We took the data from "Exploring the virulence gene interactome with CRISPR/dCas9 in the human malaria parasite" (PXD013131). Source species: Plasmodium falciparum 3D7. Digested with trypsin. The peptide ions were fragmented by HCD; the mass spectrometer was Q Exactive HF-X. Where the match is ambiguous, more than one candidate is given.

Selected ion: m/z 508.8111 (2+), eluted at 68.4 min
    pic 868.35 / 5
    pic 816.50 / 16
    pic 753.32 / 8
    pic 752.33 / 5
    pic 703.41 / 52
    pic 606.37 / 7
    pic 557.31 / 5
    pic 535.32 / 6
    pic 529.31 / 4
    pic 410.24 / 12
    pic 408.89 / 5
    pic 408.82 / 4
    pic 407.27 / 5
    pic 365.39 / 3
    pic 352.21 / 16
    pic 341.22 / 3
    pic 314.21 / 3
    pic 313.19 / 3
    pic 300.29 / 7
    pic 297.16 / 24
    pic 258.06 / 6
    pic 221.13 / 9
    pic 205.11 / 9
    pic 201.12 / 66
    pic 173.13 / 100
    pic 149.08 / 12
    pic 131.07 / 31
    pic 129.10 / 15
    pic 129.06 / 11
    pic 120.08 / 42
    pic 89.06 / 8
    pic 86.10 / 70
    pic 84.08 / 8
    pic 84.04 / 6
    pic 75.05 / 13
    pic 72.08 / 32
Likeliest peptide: SILPAQLFK
Confidence: secure
Modifications: none
Calculated mass: 1015.6066 Da
Mass error: +1.0 ppm
Share of listed intensity explained: 72%
Bonds covered: 5 of 8
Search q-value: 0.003
Neutral mass: 1015.608 Da
Matched peaks: 173.13 -> a2+ | 86.10 -> L/I immonium | 201.12 -> b2+ | 703.41 -> y6+ | 120.08 -> F immonium | 297.16 -> int(PAQ) | 816.50 -> y7+ | 352.21 -> y6++ | 129.10 -> y1-H2O+ | 410.24 -> int(LPAQ) | 84.08 -> K-NH3 immonium | 606.37 -> y5+ | 84.04 -> Q-NH3 immonium | 535.32 -> y4+ | 407.27 -> y3+ | 314.21 -> b3+ | 313.19 -> int(AQL)